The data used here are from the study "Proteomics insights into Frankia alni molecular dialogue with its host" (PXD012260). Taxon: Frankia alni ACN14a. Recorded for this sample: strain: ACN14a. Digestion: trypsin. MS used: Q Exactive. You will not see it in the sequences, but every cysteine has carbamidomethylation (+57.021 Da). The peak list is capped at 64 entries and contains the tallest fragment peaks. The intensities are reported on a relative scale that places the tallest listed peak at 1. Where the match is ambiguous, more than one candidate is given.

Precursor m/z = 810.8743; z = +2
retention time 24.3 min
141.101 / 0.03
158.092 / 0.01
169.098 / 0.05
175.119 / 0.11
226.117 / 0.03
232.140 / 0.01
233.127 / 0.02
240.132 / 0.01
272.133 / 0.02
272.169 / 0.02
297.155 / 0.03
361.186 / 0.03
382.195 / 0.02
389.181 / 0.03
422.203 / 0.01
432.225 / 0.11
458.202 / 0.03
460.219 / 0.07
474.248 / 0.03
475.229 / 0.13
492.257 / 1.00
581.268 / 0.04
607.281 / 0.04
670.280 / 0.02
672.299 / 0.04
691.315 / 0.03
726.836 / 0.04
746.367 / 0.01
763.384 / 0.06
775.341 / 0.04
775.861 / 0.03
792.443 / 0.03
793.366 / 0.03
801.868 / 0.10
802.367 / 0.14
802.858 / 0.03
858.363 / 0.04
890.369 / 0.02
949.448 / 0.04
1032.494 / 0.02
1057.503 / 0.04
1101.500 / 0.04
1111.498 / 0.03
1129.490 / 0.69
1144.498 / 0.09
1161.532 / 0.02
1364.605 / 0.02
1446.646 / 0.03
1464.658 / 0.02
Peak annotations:
a2	141.101
y1-17	158.092
b2	169.098
y1	175.119
int(PAG)	226.117
y2	232.140
b3	240.132
int(DR)	272.133
b4	297.155
int(PAGY)	389.181
a5	432.225
int(DADR)	458.202
b5	460.219
y4-18	474.248
y8^2	475.229
y4	492.257
y10^2	581.268
y5	607.281
int(PDADRD)	670.280
b7	672.299
y12^2	691.315
y13^2	726.836
y6	763.384
precursor-18^2	801.868
precursor-17^2	802.367
b9	858.363
y8	949.448
a11	1101.500
b11	1129.490
y10-17	1144.498
y10	1161.532
Suggested sequence: APAGYPDADRDPYGR [99%]
Calculated monoisotopic mass: 1619.7328 Da | Share of listed intensity explained: 87% | Backbone bonds with an ion: 10 of 14 | From protein: FHA domain-containing protein (FRAAL6520, Q0RBP1) | Precursor neutral mass: 1619.734 Da